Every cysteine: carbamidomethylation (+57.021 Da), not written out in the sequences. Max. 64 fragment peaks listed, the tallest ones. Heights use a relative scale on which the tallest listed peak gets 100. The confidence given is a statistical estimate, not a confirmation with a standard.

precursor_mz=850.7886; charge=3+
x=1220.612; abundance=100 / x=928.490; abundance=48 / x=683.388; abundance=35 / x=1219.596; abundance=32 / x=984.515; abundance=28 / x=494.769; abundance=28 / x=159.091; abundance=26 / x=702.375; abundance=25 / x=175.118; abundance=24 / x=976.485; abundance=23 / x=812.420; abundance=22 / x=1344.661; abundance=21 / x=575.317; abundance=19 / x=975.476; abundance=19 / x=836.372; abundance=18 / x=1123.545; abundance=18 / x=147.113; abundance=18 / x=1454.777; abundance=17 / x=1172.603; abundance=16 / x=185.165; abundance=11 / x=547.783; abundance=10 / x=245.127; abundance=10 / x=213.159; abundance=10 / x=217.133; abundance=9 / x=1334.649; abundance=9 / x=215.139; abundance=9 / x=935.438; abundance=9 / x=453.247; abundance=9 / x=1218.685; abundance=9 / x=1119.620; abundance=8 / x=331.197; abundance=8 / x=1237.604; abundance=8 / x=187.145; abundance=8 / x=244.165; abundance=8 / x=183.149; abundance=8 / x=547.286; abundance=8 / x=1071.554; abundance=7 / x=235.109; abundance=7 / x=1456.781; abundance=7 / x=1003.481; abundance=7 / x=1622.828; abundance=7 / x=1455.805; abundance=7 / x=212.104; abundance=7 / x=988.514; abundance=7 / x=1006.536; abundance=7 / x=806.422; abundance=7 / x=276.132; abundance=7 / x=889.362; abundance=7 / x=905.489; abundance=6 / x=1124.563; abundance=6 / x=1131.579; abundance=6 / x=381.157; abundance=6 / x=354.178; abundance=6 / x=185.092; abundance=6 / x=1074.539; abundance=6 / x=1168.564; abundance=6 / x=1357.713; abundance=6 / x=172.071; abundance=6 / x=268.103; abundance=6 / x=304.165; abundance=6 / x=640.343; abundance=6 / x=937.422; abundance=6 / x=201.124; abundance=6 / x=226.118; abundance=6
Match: RHIGNDIVTIVFQEPGAQPFSPK - confident, 99%
Modified residues: none | Formula: C116H180N32O33 | Precursor error: +1.9 ppm | Share of listed intensity explained: 28% | Measured neutral mass: 2549.344 Da
What each peak is: y1 147.113 | y2 244.165 | y3 331.197 | y5 575.317 | y9 928.490 | b7 806.422 | b8 905.489 | b8 2+ 453.247 | b9 1006.536 | b10 1119.620 | b11 1218.685 | b12 2+ 683.388 | b14 1622.828 | b18 2+ 988.514 | y11-NH3 1168.564 | b9-H2O 2+ 494.769 | int(PGA) 226.118 | int(PGAQ) 354.178

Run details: Taxonomy: Homo sapiens. Recorded for this sample: material: primary meningeal cells; extract: tryptic digest, total proteome. Digest: trypsin. Data acquired on Q Exactive HF.